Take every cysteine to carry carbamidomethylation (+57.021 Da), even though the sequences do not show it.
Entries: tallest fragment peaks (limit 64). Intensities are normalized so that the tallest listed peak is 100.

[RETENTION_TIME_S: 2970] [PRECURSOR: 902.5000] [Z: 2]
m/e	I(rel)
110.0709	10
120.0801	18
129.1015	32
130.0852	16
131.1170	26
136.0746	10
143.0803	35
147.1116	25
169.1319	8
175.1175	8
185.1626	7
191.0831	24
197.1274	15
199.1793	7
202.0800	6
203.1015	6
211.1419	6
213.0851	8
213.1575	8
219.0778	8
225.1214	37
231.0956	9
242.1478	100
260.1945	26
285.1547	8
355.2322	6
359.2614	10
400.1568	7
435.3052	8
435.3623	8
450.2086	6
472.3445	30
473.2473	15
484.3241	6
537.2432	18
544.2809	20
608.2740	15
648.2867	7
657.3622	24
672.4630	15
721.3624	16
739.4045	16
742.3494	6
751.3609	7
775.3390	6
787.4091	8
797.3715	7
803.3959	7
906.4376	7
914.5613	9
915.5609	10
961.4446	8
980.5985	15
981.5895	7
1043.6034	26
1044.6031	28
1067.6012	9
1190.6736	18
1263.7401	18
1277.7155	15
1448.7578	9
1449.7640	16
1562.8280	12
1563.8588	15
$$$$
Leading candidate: IQIGNSFENQSILVLK picked at isotope +1
Probability correct: 0.55
Not ruled out: IQIGN(+0.98)SFENQSILVLK [0.35]
Observed mass: 1802.985 Da (M+1 peak)
Peak identities for the first candidate: imm. F at 120.08; y1-18 at 129.10; y1-17 at 130.09; y1 at 147.11; b2-17 at 225.12; b2 at 242.15; y2 at 260.19; int(IGN) at 285.15; b3 at 355.23; y3 at 359.26; y4 at 472.34; y6 at 672.46; y8 at 914.56; y8 M+1 at 915.56; y9 at 1043.60; y9 M+1 at 1044.60; y10 at 1190.67; y11 at 1277.72; y13 at 1448.76; y13 M+1 at 1449.76

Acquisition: The analysed material came from Homo sapiens. The peptides come from proteins digested with trypsin. MS2 fragmentation method: HCD.